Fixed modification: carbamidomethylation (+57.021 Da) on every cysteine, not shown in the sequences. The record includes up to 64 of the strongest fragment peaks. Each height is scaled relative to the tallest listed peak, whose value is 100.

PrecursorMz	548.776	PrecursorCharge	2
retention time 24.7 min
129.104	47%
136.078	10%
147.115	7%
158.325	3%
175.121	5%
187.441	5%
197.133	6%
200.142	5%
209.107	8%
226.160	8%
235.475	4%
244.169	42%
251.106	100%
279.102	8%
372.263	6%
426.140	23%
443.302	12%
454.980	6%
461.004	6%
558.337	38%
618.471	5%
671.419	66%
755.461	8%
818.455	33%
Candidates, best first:
  DYM[Oxidation]LDAKPK, near certain
Modified residues: oxidation on M3
Calculated monoisotopic mass: 1095.5270 Da
Share of listed intensity explained: 88%
Taxon: Homo sapiens
Neutral mass: 1095.537 Da
Order not shown by the fragments: D1-Y2
Identified fragments:
147.115 y1
244.169 y2
372.263 y3
443.302 y4
558.337 y5
671.419 y6
818.455 y7
279.102 b2
426.140 b3
129.104 y1-H2O
226.160 y2-H2O
251.106 a2
200.142 internal AK
136.078 immonium Y

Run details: This sample is of Homo sapiens origin. Fragmentation by HCD.